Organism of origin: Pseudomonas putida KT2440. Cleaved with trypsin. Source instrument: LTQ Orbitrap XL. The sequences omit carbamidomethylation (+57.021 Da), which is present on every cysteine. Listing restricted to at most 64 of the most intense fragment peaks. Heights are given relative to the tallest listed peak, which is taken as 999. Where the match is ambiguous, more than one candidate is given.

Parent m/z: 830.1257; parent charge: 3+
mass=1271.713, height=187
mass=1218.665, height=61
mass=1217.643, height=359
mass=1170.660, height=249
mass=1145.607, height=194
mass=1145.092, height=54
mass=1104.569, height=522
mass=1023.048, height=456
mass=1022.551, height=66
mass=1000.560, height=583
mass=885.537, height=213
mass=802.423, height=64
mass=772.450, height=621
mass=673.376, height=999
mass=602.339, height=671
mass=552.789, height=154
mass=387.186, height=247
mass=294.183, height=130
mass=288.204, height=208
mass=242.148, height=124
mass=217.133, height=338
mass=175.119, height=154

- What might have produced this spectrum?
  * LQVEHPVTEAITGLDLVAWQIR (prob. 0.99)

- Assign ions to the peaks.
  175.119 -> y1; 242.148 -> b2; 288.204 -> y2; 387.186 -> internal-TGLD; 552.789 -> b10++; 602.339 -> y4; 673.376 -> y5; 772.450 -> y6; 802.423 -> b15++; 885.537 -> y7; 1000.560 -> y8; 1104.569 -> b10; 1170.660 -> y10; 1217.643 -> b11; 1271.713 -> y11

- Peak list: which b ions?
  b2, b10, b11 and b15.

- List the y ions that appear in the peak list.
  y1, y2, y4, y5, y6, y7, y8, y10 and y11.

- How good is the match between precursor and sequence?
  The calculated m/z is 830.1235, so the error is +2.7 ppm.

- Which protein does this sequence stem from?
  Biotin carboxylase (mccA, Q88FM2), residues 297 to 318.